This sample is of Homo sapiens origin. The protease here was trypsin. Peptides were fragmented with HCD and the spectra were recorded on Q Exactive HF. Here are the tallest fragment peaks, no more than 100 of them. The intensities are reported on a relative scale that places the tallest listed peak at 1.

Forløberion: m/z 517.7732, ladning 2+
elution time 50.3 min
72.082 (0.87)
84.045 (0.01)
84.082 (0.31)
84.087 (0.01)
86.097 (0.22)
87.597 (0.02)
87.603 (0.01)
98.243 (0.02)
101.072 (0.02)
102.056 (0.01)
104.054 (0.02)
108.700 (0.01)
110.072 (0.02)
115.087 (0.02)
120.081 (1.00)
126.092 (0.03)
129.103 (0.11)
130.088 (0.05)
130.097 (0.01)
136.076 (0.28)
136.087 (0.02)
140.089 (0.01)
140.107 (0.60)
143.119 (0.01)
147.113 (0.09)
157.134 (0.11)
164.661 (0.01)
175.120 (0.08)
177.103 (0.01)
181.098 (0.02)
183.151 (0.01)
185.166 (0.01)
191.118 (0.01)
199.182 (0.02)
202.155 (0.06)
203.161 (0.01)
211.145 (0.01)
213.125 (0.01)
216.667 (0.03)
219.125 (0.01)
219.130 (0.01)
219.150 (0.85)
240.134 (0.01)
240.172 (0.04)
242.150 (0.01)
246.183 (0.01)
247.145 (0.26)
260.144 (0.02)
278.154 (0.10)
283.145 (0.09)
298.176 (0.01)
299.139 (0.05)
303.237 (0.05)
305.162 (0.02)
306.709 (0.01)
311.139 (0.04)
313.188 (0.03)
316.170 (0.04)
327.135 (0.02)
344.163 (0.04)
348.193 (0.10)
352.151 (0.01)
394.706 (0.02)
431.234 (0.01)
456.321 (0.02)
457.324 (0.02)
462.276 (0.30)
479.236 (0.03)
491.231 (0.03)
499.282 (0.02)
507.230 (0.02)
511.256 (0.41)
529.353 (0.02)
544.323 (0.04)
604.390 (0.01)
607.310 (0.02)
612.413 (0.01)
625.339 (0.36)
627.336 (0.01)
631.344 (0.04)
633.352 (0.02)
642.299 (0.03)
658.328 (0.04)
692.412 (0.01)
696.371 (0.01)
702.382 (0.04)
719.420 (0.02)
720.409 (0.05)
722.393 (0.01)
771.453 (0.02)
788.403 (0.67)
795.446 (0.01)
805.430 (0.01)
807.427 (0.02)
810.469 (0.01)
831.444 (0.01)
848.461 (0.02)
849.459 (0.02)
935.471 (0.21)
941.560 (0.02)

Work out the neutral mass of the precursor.
1033.532 Da. Working: subtract the proton mass 1.00728 from the m/z, then multiply by 2.

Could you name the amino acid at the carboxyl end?
Lysine (K).

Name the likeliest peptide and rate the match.
VFYYK[Propionyl]MK
Confidence in the match: 90%

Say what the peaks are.
147.113 (y1), 278.154 (y2), 462.276 (y3), 625.339 (y4), 788.403 (y5), 394.706 (y5^2+), 935.471 (y6), 247.145 (b2), 129.103 (y1-H2O), 130.088 (y1-NH3), 260.144 (y2-H2O), 219.150 (a2), 283.145 (internal FY-CO), 299.139 (internal YY-CO), 311.139 (internal FY), 316.170 (internal K[Propionyl]M), 327.135 (internal YY), 348.193 (internal YK[Propionyl]), 479.236 (internal YK[Propionyl]M), 511.256 (internal YYK[Propionyl]), 642.299 (internal YYK[Propionyl]M), 658.328 (internal FYYK[Propionyl]), 72.082 (immonium V), 84.082 (immonium K-NH3), 104.054 (immonium M), 120.081 (immonium F), 136.076 (immonium Y)